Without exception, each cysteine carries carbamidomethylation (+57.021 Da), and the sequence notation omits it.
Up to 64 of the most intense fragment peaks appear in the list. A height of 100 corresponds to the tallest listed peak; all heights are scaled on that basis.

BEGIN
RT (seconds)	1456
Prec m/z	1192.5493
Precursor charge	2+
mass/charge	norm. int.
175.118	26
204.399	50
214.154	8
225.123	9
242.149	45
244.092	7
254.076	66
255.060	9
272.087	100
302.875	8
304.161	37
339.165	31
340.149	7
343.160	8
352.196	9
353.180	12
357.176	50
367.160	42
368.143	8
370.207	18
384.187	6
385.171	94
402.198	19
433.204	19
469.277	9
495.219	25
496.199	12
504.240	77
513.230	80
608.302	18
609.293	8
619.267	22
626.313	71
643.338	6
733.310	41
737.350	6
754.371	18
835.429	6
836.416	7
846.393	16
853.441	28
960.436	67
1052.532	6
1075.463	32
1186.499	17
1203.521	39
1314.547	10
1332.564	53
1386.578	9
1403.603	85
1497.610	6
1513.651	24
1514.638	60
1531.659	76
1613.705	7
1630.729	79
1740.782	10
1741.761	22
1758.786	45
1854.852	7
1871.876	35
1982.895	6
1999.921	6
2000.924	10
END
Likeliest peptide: unknown
Precursor neutral mass: 2383.084 Da

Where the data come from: organism=Mus musculus. The sample: genotype: wild type; treatment: anti-MCCA antibody pull-down. Cleaved with trypsin. Acquisition: HCD on Q Exactive.